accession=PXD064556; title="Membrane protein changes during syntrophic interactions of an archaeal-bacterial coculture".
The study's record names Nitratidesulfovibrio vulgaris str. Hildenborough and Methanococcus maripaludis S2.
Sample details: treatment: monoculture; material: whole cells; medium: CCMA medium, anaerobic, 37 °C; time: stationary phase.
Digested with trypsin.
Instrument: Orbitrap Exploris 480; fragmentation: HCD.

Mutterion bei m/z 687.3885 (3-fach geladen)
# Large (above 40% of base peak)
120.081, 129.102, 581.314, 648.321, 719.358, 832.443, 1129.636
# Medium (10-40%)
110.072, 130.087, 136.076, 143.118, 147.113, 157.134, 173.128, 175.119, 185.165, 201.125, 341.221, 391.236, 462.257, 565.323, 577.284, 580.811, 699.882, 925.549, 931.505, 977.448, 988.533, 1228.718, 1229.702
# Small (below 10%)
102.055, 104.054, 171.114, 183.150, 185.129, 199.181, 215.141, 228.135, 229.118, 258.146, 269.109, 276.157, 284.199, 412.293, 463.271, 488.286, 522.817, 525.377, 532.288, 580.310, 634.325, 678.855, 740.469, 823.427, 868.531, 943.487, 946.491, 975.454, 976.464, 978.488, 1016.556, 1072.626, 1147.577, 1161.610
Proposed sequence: KLAVITNAGGFGVLAADSVEK
Confidence: 0.99
Matched intensity: 69%
Bonds covered: 14 of 20
Source protein: acetate--CoA ligase (ADP-forming) (acd, Q6M0L7)
Position in protein: 298-318
Order not fixed by the main ion series: K1-V4, T6-N7, A8-G9, S18-V19
Fragment annotation: E immonium 102.06, F immonium 120.08, y1-H2O 129.10, y1-NH3 130.09, int(AV-CO) 143.12, y1 147.11, int(LA-CO) 157.13, int(AV) 171.11, int(LA) 185.13, int(VE-CO) 201.13, int(IT) 215.14, int(VE) 229.12, y2-H2O 258.15, y2 276.16, int(LAV) 284.20, int(GVLA) 341.22, b4 412.29, y4 462.26, b5 525.38, b12²⁺ 565.32, y5 577.28, y6 648.32, y7 719.36, b7 740.47, y8 832.44, b9 868.53, b10 925.55, y9 931.51, y10 988.53, b11 1072.63, b12 1129.64, b13 1228.72